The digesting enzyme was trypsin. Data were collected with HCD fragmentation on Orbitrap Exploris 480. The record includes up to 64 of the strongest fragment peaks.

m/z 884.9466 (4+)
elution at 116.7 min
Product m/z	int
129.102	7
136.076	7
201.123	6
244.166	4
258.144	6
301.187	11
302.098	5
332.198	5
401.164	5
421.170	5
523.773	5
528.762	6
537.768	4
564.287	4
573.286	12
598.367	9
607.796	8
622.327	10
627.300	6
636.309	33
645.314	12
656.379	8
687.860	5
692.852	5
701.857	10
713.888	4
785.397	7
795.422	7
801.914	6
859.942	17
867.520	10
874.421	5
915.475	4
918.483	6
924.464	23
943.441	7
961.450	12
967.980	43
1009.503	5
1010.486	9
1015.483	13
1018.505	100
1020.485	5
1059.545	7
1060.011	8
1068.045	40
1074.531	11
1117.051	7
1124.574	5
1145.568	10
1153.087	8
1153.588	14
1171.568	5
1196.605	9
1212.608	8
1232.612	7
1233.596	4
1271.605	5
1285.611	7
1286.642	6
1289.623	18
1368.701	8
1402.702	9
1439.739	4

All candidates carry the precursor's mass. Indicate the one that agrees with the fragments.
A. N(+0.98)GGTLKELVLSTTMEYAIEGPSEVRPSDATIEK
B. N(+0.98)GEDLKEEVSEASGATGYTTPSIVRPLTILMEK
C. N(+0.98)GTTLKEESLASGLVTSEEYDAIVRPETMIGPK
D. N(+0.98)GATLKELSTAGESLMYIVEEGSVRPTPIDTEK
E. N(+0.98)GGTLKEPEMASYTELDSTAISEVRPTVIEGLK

C, which is N(+0.98)GTTLKEESLASGLVTSEEYDAIVRPETMIGPK. Number of matched b and y ions: 1 for A, 1 for B, 25 for C, 1 for D and 0 for E.

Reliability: good
Annotated peaks:
244.166  y2
301.187  y3
656.379  y12++
713.888  y13++
795.422  y14++
859.942  y15++
924.464  y16++
967.980  y17++
1018.505  y18++
1068.045  y19++
1124.574  y20++
1153.087  y21++
1196.605  y22++
874.421  b8
961.450  b9
1074.531  b10
537.768  b10++
1145.568  b11
573.286  b11++
1232.612  b12
1289.623  b13
645.314  b13++
1402.702  b14
701.857  b14++
801.914  b16++
129.102  y1-H2O
1009.503  y18-H2O++
943.441  b9-H2O
528.762  b10-H2O++
564.287  b11-H2O++
607.796  b12-H2O++
1271.605  b13-H2O
636.309  b13-H2O++
692.852  b14-H2O++
201.123  internal SL
258.144  internal KE
136.076  Y immonium
1153.588  y21++ 13C